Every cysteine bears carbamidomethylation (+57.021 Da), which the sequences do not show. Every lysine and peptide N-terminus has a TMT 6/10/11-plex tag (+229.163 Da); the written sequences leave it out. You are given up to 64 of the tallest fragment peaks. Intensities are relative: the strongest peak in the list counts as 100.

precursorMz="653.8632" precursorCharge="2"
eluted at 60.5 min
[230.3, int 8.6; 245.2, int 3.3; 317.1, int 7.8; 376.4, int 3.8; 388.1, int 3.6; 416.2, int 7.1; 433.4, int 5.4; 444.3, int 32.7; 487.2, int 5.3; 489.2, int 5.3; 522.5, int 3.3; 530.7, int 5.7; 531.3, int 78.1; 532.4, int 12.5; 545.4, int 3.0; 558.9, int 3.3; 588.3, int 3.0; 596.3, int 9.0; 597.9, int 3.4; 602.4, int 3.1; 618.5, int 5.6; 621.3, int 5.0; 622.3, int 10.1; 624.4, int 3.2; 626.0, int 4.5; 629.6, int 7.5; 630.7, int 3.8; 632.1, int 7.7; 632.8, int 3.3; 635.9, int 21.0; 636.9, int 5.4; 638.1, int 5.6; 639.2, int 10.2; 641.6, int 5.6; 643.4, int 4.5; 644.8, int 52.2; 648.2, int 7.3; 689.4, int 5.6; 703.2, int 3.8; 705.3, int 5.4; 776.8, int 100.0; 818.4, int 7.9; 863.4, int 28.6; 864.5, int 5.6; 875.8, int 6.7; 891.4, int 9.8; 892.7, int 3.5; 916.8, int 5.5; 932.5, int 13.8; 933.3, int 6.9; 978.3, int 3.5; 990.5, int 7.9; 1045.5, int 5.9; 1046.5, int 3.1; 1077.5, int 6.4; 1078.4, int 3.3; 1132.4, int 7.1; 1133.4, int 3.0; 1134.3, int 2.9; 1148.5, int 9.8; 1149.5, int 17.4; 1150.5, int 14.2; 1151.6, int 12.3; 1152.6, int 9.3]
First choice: SVDSSLGGLSR
ID confidence: 99%
Not ruled out: none
Mods: only the fixed ones
Formula: C51[13C]4H96N15[15N]O20
Theoretical neutral mass: 1305.7091 Da
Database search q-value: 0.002
Peak assignments:
m/z 317.1: b(1)
m/z 416.2: b(2)
m/z 489.2: y(5)
m/z 531.3: b(3)
m/z 532.4: b(3) iso1
m/z 602.4: y(6)
m/z 644.8: p-H2O^2
m/z 689.4: y(7)
m/z 705.3: b(5)
m/z 818.4: b(6)
m/z 891.4: y(9)
m/z 932.5: b(8)
m/z 933.3: b(8) iso1
m/z 990.5: y(10)
m/z 1045.5: b(9)
m/z 1046.5: b(9) iso1

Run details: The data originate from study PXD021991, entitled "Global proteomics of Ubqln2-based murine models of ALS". Organisms in this study: Homo sapiens and Mus musculus. Sample details: material: hippocampus; tmt channels: Ubqln2 knockout and wild type littermates mixed; method: TMT10-plex SPS-MS3, Orbitrap Fusion; fraction: 3. The digesting enzyme was trypsin. Precursor fragmentation: CID. MS2 resolution: low (0.5 m/z tolerance).